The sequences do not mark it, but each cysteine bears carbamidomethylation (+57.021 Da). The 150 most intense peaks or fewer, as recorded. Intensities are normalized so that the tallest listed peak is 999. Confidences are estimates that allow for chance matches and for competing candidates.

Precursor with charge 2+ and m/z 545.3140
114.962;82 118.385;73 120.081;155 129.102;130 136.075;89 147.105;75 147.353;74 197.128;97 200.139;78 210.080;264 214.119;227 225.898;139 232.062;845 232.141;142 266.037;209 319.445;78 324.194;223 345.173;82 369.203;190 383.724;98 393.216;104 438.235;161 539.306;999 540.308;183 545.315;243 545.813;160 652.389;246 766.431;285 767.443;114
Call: (pyro)-QLVNIGLHGR (confidence 99%)
Molecular formula: C48H80N16O13
Monoisotopic mass: 1088.6091 Da
Precursor error: +4.0 ppm
Bonds covered: 5 of 9
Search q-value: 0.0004
Ions assigned:
  539.31 y5
  766.43 y7
  652.39 y6
  545.32 prec++
  214.12 internal VN
  324.19 b3
  369.20 y3
  540.31 y5 isotope
  438.24 b4
  545.81 prec++ isotope
  232.14 y2
  383.72 y7++
  197.13 a2

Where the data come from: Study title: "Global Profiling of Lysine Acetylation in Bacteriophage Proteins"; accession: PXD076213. Digestion protease: trypsin. Peptides were fragmented with HCD and the spectra were recorded on Q Exactive HF.